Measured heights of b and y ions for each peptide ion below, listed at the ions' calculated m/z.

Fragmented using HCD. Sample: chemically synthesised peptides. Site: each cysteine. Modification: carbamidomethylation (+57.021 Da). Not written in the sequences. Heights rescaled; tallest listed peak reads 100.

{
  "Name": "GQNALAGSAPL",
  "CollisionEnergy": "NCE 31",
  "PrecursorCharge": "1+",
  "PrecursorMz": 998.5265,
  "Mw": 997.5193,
  "mz": [186.09,229.15,300.13,371.17,612.31,699.34,770.38],
  "intensity": [39,100,30,72,19,22,29],
  "assignment": ["b2","y2","b3","b4","b7","b8","b9"]
}

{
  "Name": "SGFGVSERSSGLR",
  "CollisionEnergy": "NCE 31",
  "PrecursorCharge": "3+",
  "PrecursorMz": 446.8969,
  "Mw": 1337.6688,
  "mz": [145.06,175.12,292.13,338.20,349.15,402.72,446.24,495.77,519.29,524.28,597.81,626.33],
  "intensity": [6,6,2,4,1,1,21,16,3,100,32,21],
  "assignment": ["b2","y1","b3","y6^2","b4","y7^2","y8^2","y9^2","y5","y10^2","y11^2","y12^2"]
}

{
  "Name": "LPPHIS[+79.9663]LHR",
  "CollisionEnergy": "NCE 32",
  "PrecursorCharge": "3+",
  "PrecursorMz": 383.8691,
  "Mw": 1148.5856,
  "mz": [175.12,211.14,312.18,425.26,445.26,518.76,592.26,705.34],
  "intensity": [100,33,29,24,6,10,12,6],
  "assignment": ["y1","b2","y2","y3","b4","y8^2","y4","y5"]
}

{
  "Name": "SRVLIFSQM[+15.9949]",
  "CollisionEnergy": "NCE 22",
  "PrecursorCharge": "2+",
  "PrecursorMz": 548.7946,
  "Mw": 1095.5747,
  "mz": [166.05,244.14,294.11,343.21,358.73,381.14,402.24,456.29,466.27,528.21,569.38,641.30,716.45,754.38,803.48,853.45,931.54],
  "intensity": [58,4,19,4,2,47,2,27,3,68,100,16,78,2,30,4,64],
  "assignment": ["y1","b2","y2","b3","b6^2","y3","b7^2","b4","b8^2","y4","b5","y5","b6","y6","b7","y7","b8"]
}

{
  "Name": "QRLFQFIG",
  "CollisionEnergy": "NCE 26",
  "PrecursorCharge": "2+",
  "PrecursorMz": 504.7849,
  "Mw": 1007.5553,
  "mz": [189.12,285.17,336.19,337.19,398.25,410.73,467.27,545.32,673.38,820.45],
  "intensity": [21,2,4,30,2,38,7,7,47,100],
  "assignment": ["y2","b2","y3","b5^2","b3","b6^2","b7^2","b4","b5","b6"]
}

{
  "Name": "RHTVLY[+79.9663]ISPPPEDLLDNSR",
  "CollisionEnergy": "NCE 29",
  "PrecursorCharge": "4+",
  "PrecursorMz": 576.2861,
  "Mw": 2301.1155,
  "mz": [175.12,302.66,304.19,376.19,425.70,482.24,491.22,494.28,525.76,529.76,574.29,578.29,604.30,607.37,622.81,626.81,717.39,793.37,832.42,850.40,961.46,963.48,1050.51,1058.51],
  "intensity": [7,6,5,34,59,24,97,11,70,5,36,15,100,20,10,13,29,16,47,25,11,14,38,36],
  "assignment": ["y1","y5^2","b5^2","y3","b6^2","b7^2","y4","b4","b8^2","y9^2","b9^2","y10^2","y5","b5","b10^2","y11^2","y6","b13^2","y7","b6","y8","b7","b8","y9"]
}

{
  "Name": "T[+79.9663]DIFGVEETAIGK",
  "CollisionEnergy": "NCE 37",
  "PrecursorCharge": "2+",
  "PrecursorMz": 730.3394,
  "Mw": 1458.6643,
  "mz": [147.11,204.13,317.22,388.26,410.13,489.30,618.35,747.39,846.46,903.48,1050.55],
  "intensity": [35,84,34,32,15,35,25,58,20,90,100],
  "assignment": ["y1","y2","y3","y4","b3","y5","y6","y7","y8","y9","y10"]
}

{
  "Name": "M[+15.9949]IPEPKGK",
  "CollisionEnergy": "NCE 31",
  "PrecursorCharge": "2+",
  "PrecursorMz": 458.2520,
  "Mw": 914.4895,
  "mz": [147.11,204.13,261.13,328.19,332.23,429.28,558.32,655.38,768.46],
  "intensity": [5,5,16,11,2,63,4,100,2],
  "assignment": ["y1","y2","b2","y6^2","y3","y4","y5","y6","y7"]
}

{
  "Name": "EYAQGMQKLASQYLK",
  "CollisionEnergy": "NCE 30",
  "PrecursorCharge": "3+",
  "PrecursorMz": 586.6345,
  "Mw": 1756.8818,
  "mz": [147.11,260.20,293.11,319.68,423.26,475.79,539.82,551.32,605.34,633.85,638.35,697.88,709.39,733.40,814.93,822.47,950.57,1078.63,1266.69],
  "intensity": [13,11,7,1,9,7,5,4,6,100,33,22,47,71,5,27,12,6,5],
  "assignment": ["y1","y2","b2","y5^2","y3","y8^2","y9^2","y4","y10^2","y11^2","y5","y12^2","y6","y13^2","y14^2","y7","y8","y9","y11"]
}

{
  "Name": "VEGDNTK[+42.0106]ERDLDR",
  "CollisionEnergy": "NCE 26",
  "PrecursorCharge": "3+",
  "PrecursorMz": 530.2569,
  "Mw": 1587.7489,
  "mz": [175.12,229.12,403.23,487.26,518.26,537.78,594.80,652.32,680.83,745.35,1186.53],
  "intensity": [2,11,1,1,2,2,8,3,100,43,1],
  "assignment": ["y1","b2","y3","y7^2","y4","y8^2","y9^2","y10^2","y11^2","y12^2","b10"]
}